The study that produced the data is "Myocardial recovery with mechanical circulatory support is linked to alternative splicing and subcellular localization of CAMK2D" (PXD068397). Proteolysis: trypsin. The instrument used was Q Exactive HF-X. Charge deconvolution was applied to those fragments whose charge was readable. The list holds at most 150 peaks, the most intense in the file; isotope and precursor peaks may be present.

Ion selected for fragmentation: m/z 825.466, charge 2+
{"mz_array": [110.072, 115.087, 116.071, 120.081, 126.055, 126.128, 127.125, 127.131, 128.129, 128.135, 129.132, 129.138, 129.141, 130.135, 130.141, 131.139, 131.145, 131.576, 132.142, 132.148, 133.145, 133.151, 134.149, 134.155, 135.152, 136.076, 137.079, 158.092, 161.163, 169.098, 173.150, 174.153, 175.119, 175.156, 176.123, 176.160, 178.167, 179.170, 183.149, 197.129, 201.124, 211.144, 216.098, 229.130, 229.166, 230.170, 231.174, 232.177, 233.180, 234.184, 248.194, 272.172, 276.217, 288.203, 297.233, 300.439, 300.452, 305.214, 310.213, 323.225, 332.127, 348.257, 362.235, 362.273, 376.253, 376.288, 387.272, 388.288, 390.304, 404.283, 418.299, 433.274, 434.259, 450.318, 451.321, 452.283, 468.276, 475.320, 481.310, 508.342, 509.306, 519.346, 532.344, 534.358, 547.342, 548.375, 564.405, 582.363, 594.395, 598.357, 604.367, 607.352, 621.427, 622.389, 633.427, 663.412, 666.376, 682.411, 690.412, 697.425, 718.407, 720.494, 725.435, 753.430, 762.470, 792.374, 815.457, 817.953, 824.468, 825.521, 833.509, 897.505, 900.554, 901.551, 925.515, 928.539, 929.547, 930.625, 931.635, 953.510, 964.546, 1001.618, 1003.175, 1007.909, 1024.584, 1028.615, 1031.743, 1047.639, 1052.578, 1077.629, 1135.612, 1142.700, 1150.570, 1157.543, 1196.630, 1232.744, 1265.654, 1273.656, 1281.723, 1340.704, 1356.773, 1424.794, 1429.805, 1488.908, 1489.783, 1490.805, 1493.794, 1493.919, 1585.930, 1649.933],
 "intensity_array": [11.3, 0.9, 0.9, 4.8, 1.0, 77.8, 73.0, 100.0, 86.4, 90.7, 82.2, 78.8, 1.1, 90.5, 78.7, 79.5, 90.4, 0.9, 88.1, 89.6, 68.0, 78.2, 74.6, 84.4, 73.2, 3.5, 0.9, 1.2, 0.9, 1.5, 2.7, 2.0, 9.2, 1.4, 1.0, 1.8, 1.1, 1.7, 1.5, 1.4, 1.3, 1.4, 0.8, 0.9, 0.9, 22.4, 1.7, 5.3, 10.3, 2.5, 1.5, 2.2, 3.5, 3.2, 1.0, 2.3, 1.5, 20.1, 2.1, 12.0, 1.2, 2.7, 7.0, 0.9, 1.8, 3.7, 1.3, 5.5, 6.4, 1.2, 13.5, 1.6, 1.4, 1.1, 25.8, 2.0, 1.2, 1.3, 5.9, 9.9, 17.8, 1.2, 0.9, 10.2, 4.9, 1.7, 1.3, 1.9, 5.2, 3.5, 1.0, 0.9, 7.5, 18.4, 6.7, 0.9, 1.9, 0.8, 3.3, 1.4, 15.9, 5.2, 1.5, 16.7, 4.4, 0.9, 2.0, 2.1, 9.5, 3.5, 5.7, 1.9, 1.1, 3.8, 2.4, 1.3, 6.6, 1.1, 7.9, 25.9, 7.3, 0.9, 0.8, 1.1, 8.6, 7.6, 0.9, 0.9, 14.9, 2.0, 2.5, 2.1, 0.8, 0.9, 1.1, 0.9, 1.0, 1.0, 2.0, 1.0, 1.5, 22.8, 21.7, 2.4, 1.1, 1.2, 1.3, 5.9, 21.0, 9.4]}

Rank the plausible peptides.
* (tmtpro)-GFIMAEVM(ox)K(tmtpro), 99%

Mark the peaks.
127.131 reporter | 128.135 reporter | 130.135 reporter | 131.145 reporter | 132.148 reporter | 132.142 reporter | 128.129 reporter | 134.155 reporter | 129.132 reporter | 131.139 reporter | 129.138 reporter | 130.141 reporter | 133.151 reporter | 126.128 reporter | 134.149 reporter | 135.152 reporter | 127.125 reporter | 133.145 reporter | 953.510 b6 | 451.321 y1 | 305.214 cleaved tag | 622.389 b3 | 509.306 b2 | 753.430 b4 | 1052.578 b7 | 534.358 y2-CH4SO | 1649.933 p | 1024.584 a7 | 964.546 y6-CH4SO | 362.235 b1 | 633.427 y3-CH4SO | 481.310 a2 | 833.509 y5-CH4SO | 594.395 a3 | 120.081 Imm-F | 762.470 y4-CH4SO | 598.357 y2 | 1135.612 b8-CH4SO | 925.515 a6 | 1077.629 y7-CH4SO | 897.505 y5 | 725.435 a4 | 697.425 y3 | 332.127 internal MAE | 129.141 reporter

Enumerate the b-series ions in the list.
b1, b2, b3, b4, b6 and b7.

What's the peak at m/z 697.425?
Ion y3 is the peak at m/z 697.425: the last 3 residues (VMK), charge 1+.

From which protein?
Obg-like ATPase 1 (OLA1, Q9NTK5), residues 341 to 349.